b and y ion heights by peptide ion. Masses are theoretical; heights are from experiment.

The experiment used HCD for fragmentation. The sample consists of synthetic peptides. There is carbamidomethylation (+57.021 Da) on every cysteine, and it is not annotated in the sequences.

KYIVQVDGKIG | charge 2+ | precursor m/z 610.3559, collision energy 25
189.123; 19 y2 | 292.166; 10 b2 | 317.218; 2 y3 |
374.240; 22 y4 | 405.250; 20 b3 | 489.267; 11 y5 |
504.318; 24 b4 | 516.298; 19 b9++ | 546.308; 1 y10++ |
572.840; 100 b10++ | 588.335; 13 y6 | 632.377; 13 b5 |
716.394; 19 y7 | 731.445; 18 b6 | 815.462; 26 y8 |
846.472; 32 b7 | 903.493; 18 b8 | 928.546; 28 y9 |
1031.588; 41 b9 | 1091.609; 29 y10

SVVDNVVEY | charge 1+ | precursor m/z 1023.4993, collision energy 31
182.081; 3 y1 | 187.108; 55 b2 | 286.176; 26 b3 |
401.203; 27 b4 | 410.192; 14 y3 | 509.261; 3 y4 |
515.246; 59 b5 | 614.314; 100 b6 | 713.383; 7 b7 |
842.425; 3 b8

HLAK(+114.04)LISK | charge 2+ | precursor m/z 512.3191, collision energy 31
147.113; 29 y1 | 234.145; 57 y2 | 251.150; 69 b2 |
347.229; 14 y3 | 564.325; 14 b4 | 677.409; 24 b5 |
702.451; 11 y5 | 773.488; 100 y6 | 790.493; 27 b6 |
877.525; 11 b7 | 886.572; 53 y7

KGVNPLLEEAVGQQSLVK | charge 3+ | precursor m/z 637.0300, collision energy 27
147.113; 12 y1 | 246.181; 7 y2 | 248.648; 2 b5++ |
305.190; 5 b6++ | 351.711; 3 y6++ | 359.265; 2 y3 |
361.732; 4 b7++ | 380.222; 3 y7++ | 399.235; 5 b4 |
426.253; 8 b8++ | 429.756; 10 y8++ | 446.297; 10 y4 |
465.274; 2 y9++ | 490.774; 29 b9++ | 496.288; 2 b5 |
526.293; 21 b10++ | 529.796; 1 y10++ | 574.356; 9 y5 |
575.827; 4 b11++ | 604.338; 2 b12++ | 609.372; 15 b6 |
702.414; 13 y6 | 722.456; 22 b7 | 732.396; 2 b14++ |
759.436; 100 y7 | 775.912; 3 b15++ | 851.499; 19 b8 |
858.504; 28 y8 | 929.541; 11 y9 | 980.541; 27 b9 |
1051.578; 45 b10 | 1058.584; 6 y10 | 1150.647; 7 b11 |
1187.627; 3 y11 | 1207.668; 1 b12 | 1300.711; 1 y12 |
1335.727; 1 b13